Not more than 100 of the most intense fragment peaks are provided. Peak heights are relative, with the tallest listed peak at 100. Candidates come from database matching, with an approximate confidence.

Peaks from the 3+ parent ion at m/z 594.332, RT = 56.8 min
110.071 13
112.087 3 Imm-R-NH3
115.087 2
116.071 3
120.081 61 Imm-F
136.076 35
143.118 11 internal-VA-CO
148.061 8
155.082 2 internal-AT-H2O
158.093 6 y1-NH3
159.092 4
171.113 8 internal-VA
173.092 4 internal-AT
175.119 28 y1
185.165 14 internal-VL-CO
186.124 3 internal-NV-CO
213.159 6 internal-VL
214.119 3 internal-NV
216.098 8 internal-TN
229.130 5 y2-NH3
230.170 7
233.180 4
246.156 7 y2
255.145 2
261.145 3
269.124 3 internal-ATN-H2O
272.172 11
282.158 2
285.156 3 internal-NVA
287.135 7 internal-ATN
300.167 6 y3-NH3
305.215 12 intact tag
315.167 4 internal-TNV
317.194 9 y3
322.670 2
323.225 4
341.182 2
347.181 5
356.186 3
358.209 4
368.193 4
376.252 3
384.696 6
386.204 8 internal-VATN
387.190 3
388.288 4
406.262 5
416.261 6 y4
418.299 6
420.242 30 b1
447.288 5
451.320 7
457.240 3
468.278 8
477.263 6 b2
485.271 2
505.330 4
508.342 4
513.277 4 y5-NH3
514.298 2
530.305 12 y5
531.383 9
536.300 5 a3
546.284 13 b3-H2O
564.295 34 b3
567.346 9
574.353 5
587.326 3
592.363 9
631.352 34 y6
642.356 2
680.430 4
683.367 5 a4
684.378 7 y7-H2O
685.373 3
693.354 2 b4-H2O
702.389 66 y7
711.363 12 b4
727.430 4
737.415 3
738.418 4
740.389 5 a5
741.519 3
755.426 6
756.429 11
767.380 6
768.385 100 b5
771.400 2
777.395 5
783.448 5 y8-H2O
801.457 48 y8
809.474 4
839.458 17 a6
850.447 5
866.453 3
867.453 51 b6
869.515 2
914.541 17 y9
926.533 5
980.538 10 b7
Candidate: (+304.21)-N(+0.98)GSFGVLVATNVAAR
Confidence: 0.99
Lower-ranked matches: none
Share of listed intensity explained: 71%
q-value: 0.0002
Protein: Nucleolar RNA helicase 2 (DDX21, Q9NR30)
Residues: 485-499
Protein's organism: Homo sapiens
Observed mass: 1779.974 Da

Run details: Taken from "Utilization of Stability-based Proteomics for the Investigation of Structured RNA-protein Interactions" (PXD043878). Derived from Homo sapiens. Recorded for this sample: strain: LNCaP; material: nuclear lysate. For digestion, trypsin was used. Fragment spectra were generated by HCD and measured on Orbitrap Exploris 480.